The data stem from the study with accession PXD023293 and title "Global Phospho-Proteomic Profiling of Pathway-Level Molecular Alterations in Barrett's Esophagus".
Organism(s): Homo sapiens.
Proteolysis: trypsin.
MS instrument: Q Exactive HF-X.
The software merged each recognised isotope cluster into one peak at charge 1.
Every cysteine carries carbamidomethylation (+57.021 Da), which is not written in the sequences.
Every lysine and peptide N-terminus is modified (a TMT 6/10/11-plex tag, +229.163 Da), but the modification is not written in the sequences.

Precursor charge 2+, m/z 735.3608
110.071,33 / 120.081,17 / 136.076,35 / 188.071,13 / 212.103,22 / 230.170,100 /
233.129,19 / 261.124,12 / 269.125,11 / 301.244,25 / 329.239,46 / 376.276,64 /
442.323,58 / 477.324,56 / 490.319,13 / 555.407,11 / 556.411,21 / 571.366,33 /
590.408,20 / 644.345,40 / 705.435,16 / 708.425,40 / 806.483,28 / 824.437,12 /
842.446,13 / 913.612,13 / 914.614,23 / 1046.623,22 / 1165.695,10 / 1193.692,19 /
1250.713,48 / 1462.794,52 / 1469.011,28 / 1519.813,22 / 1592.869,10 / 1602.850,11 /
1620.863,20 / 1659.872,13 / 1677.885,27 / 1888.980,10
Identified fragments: b4 (644.345) | b6 +PT (842.446) | b6-H2O (824.437) | immonium Y (136.076) | tag ion (230.170)
Candidate: EGIDPTPYYW
Probability: 0.60
Observed mass: 1468.707 Da